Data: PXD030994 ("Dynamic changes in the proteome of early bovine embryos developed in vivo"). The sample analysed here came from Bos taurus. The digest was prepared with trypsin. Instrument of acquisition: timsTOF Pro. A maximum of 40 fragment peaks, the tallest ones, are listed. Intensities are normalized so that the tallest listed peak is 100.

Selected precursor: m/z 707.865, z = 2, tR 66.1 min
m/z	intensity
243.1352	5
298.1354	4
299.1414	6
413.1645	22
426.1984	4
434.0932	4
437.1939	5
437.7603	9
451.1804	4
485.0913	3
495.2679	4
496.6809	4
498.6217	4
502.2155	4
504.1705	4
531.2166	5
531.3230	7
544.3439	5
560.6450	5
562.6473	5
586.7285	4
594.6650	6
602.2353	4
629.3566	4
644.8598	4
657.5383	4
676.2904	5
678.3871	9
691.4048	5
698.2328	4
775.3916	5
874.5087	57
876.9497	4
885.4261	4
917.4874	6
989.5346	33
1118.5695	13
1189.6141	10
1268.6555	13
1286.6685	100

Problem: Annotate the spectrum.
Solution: 298.1354 = internal-PAE; 413.1645 = internal-PAED; 426.1984 = b5; 437.7603 = y8++; 495.2679 = y9++; 531.3230 = y5; 678.3871 = y6; 874.5087 = y8; 989.5346 = y9; 1118.5695 = y10; 1189.6141 = y11; 1268.6555 = y12-H2O; 1286.6685 = y12

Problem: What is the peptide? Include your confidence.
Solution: GAPAEDPVFTALAR
Chance of being right: 0.99